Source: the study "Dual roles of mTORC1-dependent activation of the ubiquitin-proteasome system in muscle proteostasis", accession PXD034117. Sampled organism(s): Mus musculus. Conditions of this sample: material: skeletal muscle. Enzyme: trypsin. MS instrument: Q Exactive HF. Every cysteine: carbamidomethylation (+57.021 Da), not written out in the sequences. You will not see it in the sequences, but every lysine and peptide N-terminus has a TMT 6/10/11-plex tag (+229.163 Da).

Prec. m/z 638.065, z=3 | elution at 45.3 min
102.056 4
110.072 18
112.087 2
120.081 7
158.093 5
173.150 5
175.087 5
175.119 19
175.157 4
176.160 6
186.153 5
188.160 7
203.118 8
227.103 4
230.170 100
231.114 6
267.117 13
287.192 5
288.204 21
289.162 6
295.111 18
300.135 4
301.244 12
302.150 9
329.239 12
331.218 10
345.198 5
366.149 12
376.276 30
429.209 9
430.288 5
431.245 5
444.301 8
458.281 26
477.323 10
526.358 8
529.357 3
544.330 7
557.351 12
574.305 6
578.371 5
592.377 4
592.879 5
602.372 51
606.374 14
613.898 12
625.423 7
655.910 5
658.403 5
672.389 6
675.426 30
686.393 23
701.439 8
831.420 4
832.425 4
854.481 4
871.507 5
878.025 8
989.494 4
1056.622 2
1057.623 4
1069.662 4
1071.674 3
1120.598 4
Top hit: VEVEPAKVPEK - very high, 99%
Modifications: only the fixed ones | Matched intensity: 50% | Cleavages seen: 8 of 10 | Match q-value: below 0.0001 | Protein match: Titin (Ttn, A2ASS6) | Protein positions: 10425-10435 | Taxon: Mus musculus | Observed mass: 1911.173 Da | Stretches of unproven order: P5-A6, P9-E10
Assigned peaks:
102.056 4 immonium E
110.072 18 ?
112.087 2 ?
120.081 7 ?
158.093 5 ?
173.150 5 ?
175.087 5 ?
175.119 19 ?
175.157 4 ?
176.160 6 ?
186.153 5 ?
188.160 7 ?
203.118 8 ?
227.103 4 ?
230.170 100 cleaved tag
231.114 6 ?
267.117 13 ?
287.192 5 ?
288.204 21 ?
289.162 6 ?
295.111 18 ?
300.135 4 ?
301.244 12 a1
302.150 9 ?
329.239 12 b1
331.218 10 ?
345.198 5 ?
366.149 12 ?
376.276 30 y1
429.209 9 ?
430.288 5 a2
431.245 5 ?
444.301 8 ?
458.281 26 b2
477.323 10 ?
526.358 8 int. PAK
529.357 3 a3
544.330 7 ?
557.351 12 b3
574.305 6 ?
578.371 5 ?
592.377 4 ?
592.879 5 ?
602.372 51 y3
606.374 14 b7²⁺
613.898 12 y7²⁺
625.423 7 int. PAKV
655.910 5 b8²⁺
658.403 5 a4
672.389 6 ?
675.426 30 ?
686.393 23 b4
701.439 8 y4
831.420 4 ?
832.425 4 ?
854.481 4 b6
871.507 5 ?
878.025 8 ?
989.494 4 ?
1056.622 2 ?
1057.623 4 ?
1069.662 4 ?
1071.674 3 ?
1120.598 4 ?